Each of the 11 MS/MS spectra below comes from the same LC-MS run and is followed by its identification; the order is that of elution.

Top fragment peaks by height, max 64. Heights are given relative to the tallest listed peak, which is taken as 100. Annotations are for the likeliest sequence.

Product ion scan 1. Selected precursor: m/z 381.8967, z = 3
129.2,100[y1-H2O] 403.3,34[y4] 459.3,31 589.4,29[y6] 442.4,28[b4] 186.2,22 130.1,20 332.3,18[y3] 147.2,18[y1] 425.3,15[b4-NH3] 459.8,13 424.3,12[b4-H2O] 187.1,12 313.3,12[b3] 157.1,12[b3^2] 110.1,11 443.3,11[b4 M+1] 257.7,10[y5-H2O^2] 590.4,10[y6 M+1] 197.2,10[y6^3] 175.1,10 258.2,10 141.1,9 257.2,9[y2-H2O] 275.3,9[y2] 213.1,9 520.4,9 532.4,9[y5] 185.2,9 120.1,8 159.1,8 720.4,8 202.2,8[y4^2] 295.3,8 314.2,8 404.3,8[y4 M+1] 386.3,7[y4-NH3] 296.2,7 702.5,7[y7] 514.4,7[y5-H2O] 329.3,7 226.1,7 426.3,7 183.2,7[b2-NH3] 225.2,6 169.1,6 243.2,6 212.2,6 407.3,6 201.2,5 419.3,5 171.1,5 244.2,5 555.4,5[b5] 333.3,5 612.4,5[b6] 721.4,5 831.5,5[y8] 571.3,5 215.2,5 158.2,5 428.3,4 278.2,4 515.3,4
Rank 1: KAIELGEAGKK
Match probability: 99%
PTMs: none
Intensity explained: 56%

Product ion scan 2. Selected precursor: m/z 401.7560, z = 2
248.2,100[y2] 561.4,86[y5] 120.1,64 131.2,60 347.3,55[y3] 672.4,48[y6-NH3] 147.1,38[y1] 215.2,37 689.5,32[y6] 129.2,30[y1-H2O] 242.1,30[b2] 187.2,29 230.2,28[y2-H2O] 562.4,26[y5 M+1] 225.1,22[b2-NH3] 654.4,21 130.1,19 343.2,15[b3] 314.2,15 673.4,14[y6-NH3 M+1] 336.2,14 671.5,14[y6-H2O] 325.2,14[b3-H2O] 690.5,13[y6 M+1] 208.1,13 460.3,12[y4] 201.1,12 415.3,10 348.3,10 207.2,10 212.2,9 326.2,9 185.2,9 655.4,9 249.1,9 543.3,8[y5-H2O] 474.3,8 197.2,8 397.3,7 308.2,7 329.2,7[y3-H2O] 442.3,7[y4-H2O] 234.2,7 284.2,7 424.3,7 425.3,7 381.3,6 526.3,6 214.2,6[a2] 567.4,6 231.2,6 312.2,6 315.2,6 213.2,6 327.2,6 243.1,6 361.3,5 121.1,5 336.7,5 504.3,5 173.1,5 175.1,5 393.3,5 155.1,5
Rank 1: LQTIVTK
Match probability: 99%
PTMs: none
Intensity explained: 54%

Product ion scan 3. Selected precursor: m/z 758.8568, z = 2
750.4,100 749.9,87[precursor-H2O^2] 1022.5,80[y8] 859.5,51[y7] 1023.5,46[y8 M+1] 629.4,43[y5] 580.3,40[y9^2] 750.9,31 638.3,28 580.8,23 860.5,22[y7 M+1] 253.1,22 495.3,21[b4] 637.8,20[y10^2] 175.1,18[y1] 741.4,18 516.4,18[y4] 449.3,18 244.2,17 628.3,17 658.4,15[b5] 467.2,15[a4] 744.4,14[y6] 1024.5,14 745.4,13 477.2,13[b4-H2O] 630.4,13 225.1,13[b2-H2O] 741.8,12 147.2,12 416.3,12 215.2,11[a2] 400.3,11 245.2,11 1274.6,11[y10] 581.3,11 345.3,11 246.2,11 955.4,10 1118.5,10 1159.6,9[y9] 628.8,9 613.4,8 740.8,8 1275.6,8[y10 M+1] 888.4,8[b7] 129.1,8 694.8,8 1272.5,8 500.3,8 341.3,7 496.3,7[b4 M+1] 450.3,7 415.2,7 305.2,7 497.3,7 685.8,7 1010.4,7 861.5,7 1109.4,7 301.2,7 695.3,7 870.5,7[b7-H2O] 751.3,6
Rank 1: EIDHYDDLNQVR
Match probability: 99%
PTMs: none
Intensity explained: 51%

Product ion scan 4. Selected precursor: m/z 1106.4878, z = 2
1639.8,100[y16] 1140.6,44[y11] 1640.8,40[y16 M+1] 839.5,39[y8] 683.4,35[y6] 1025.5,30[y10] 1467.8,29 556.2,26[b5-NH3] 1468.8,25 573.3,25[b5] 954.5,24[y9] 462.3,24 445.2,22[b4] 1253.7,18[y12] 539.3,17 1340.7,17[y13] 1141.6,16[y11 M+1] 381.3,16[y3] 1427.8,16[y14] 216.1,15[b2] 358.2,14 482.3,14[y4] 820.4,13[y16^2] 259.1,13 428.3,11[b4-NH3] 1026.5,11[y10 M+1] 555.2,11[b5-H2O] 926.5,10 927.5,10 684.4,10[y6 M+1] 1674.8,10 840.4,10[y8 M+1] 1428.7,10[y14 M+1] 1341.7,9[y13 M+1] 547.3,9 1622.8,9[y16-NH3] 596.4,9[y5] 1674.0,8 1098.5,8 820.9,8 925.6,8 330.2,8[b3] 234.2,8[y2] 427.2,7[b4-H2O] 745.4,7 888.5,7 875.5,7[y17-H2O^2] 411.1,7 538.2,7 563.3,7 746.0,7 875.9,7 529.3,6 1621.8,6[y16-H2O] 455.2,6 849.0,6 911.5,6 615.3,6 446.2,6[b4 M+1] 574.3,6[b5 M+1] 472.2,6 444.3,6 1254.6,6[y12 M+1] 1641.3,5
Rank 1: TNNDQPDSSIDADGVSNTFSK
Match probability: 99%
PTMs: none
Intensity explained: 69%

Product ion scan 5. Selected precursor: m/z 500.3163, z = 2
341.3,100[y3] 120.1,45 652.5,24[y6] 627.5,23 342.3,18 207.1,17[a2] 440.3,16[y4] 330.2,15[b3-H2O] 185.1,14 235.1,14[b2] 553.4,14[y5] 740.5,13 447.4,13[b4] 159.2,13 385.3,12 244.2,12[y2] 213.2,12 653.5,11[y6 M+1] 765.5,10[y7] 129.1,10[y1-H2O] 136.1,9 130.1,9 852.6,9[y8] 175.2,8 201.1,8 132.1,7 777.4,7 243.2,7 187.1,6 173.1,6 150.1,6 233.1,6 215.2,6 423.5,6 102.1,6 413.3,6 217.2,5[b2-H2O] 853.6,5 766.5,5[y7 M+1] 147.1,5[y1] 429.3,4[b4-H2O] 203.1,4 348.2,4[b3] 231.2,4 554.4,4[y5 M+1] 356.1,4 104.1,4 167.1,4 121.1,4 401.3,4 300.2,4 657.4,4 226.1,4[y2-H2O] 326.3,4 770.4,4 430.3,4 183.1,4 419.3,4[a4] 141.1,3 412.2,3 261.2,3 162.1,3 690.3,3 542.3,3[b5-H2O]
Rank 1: FSIVIVPPK
Match probability: 99%
PTMs: none
Intensity explained: 48%

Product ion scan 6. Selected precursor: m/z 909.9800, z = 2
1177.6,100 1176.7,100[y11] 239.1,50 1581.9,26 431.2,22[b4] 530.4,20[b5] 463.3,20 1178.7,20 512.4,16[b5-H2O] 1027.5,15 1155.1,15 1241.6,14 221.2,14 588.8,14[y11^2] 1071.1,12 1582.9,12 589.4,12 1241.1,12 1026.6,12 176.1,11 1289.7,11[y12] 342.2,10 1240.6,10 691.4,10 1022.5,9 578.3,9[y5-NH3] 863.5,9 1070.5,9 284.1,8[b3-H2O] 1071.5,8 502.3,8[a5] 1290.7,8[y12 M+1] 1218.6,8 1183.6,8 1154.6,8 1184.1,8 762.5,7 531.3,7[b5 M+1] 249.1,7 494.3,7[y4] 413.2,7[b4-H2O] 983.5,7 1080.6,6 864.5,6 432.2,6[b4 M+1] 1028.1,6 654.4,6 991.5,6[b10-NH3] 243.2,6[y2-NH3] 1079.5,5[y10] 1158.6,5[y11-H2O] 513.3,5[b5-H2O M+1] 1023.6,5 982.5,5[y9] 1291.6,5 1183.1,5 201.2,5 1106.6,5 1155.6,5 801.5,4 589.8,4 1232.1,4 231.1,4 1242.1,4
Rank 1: STLEVIPPNGESTFSIK
Match probability: 90%
PTMs: none
Intensity explained: 34%

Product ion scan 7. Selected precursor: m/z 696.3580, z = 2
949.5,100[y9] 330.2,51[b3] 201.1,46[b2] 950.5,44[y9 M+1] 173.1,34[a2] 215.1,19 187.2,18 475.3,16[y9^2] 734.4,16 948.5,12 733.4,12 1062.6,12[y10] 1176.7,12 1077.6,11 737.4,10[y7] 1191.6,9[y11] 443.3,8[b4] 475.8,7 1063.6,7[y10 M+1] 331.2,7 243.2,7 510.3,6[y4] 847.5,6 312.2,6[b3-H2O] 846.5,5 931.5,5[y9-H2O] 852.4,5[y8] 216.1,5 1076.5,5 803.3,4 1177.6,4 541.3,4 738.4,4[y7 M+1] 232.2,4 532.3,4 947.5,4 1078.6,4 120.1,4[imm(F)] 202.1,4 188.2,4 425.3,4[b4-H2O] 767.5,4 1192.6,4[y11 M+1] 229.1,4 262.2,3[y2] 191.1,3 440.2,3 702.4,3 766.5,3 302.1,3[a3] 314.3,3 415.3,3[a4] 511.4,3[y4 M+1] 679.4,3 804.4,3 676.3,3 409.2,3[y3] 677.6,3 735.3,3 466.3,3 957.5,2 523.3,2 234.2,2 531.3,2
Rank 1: SLELPDGGITFDK
Match probability: 99%
PTMs: none
Intensity explained: 63%

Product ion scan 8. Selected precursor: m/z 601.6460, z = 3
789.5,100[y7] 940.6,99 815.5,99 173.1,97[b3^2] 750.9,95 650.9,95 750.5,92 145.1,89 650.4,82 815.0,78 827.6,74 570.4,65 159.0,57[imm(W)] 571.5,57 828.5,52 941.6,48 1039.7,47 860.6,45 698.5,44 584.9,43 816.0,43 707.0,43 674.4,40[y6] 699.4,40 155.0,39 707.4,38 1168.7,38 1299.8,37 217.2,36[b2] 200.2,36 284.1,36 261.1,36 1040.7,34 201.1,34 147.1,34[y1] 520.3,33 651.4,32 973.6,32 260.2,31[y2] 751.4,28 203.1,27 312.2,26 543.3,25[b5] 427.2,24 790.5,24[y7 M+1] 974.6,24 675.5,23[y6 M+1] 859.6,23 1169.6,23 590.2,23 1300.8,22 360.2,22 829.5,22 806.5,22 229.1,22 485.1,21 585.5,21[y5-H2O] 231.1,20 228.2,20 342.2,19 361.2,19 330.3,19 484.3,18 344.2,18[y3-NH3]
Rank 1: DTKPTIDGWDALETLK
Match probability: 90%
PTMs: none
Intensity explained: 19%

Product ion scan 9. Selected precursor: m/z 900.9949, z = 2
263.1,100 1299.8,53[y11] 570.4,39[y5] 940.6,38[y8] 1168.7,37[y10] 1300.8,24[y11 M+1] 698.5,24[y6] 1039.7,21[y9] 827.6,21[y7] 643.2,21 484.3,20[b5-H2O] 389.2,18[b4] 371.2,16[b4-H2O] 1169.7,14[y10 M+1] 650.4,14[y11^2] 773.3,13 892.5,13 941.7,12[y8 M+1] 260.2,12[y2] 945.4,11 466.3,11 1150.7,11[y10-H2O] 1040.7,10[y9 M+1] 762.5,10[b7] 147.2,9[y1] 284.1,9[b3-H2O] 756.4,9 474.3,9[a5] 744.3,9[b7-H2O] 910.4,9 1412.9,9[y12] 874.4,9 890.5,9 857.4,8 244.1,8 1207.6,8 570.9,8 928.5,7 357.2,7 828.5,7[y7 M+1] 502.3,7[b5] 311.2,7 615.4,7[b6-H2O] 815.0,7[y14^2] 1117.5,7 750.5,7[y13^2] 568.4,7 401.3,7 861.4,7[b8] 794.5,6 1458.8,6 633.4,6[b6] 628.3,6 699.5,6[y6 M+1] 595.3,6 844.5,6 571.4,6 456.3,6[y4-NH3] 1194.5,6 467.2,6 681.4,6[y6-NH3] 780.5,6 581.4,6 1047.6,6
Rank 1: ATESIMEVLEKPNVLK
Match probability: 99%
PTMs: none
Intensity explained: 60%

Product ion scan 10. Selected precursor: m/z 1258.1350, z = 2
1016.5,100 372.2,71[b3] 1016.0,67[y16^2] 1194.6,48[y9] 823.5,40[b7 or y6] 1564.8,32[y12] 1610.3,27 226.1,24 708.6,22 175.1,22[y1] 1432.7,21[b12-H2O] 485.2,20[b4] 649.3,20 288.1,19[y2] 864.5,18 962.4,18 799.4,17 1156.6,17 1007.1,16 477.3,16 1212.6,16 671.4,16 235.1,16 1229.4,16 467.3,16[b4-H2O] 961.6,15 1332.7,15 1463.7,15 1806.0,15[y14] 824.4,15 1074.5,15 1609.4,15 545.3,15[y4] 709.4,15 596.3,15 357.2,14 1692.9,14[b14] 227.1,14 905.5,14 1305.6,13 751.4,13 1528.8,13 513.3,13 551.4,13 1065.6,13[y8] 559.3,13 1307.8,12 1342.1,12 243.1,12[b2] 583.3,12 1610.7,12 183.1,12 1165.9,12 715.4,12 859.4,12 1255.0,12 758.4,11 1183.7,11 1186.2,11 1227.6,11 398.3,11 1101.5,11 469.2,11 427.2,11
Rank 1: LEEIPQIQEQLEEIDYQEIR
Match probability: 99%
PTMs: none
Intensity explained: 35%

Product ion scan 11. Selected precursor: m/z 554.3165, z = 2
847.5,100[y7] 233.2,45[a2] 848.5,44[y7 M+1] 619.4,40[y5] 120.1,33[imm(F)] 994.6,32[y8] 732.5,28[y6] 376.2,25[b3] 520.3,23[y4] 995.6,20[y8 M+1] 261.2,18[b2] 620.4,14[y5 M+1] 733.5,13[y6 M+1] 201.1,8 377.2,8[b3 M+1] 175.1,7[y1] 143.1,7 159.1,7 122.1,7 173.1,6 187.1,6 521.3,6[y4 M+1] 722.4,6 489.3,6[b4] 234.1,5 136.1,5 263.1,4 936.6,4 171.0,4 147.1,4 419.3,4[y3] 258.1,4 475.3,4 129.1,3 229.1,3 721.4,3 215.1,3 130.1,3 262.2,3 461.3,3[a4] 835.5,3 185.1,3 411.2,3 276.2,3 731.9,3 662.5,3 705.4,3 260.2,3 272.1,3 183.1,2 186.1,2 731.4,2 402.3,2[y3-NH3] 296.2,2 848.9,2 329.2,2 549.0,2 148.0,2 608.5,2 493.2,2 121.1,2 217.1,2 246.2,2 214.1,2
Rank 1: IFDIVTLMR
Match probability: 99%
PTMs: none
Intensity explained: 75%

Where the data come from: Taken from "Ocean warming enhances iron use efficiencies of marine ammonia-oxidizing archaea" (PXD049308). Material from Nitrosopumilus maritimus SCM1 was analysed. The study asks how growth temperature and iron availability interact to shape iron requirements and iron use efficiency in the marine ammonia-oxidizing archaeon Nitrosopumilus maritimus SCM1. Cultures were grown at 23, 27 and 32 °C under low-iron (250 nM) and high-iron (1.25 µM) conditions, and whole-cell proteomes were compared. Mid-exponential cells; proteins extracted by modified bead-beating method, trypsin digested; LC-MS/MS on Dionex nanoLC coupled to Thermo Orbitrap Fusion. Experimental condition: strain: SCM1; material: whole cells; medium: trace metal clean medium with 1 mM ammonia. Protein cleavage by trypsin. MS used: Orbitrap Fusion. Fragment m/z values are accurate only to about 0.5.